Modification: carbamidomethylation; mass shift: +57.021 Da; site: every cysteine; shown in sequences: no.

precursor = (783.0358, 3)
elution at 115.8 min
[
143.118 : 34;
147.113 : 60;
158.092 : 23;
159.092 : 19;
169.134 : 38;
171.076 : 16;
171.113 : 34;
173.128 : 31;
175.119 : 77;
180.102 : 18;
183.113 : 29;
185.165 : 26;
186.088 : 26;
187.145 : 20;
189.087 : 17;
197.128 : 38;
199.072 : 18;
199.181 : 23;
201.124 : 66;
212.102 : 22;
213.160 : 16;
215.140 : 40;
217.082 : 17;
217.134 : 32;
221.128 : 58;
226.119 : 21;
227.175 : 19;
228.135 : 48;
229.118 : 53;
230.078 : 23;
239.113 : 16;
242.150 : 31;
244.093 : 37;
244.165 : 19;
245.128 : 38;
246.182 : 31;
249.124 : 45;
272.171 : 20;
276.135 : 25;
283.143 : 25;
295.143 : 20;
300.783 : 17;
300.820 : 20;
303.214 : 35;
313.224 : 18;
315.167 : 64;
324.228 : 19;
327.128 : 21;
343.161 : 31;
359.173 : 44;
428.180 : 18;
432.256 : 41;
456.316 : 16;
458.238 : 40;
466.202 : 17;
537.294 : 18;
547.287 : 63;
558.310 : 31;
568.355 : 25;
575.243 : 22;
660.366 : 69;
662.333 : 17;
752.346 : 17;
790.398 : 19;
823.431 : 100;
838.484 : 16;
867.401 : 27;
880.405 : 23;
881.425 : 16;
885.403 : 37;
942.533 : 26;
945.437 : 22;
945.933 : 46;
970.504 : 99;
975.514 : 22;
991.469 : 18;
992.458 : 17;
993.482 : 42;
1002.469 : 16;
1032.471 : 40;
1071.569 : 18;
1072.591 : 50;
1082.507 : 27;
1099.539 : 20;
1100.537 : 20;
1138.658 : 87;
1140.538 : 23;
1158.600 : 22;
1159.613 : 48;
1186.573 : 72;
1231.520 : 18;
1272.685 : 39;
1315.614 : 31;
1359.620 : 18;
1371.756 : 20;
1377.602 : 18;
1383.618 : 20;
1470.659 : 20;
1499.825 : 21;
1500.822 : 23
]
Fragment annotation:
y1-NH3 158.092
a2 169.134
y1 175.119
b2 197.128
y2 303.214
internal PND 327.128
internal PFN 359.173
internal PNDT 428.180
y3 432.256
b4 458.238
y4 547.287
internal PNDTF 575.243
y5 660.366
y6 823.431
b8-H2O 867.401
b8 885.403
y15^2 945.437
y15^2 M+1 945.933
y7 970.504
y16^2 1002.469
b9 1032.471
y8-NH3 1082.507
y8 1099.539
y8 M+1 1100.537
y9 1186.573
b11-NH3 1231.520
y10 1315.614
b12 1377.602
Candidates, best first: {"VPFNPNDTFESEFYLDEKR": "confident, 99%"}
Modifications: none
Molecular formula: C107H151N25O35
Precursor error: +2.2 ppm
Matched intensity: 36%
Order taken from the database: V1-P2, P5-T8

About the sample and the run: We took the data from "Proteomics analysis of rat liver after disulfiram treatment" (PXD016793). Biological source: Rattus norvegicus. The study asks how long-term dietary disulfiram changes the liver proteome in relation to its anti-obesity effects. Male Sprague-Dawley rats were fed standard diet alone or supplemented with a low or high dose of disulfiram for 12 weeks (8 per group). Livers were analysed by label-free proteomics. Sample conditions: strain: Sprague-Dawley; material: liver; treatment: disulfiram; dose: 100 mg/kg body weight; medium: standard diet; time: 12 weeks. Proteins were cut into peptides with trypsin. These are HCD spectra acquired on Q Exactive.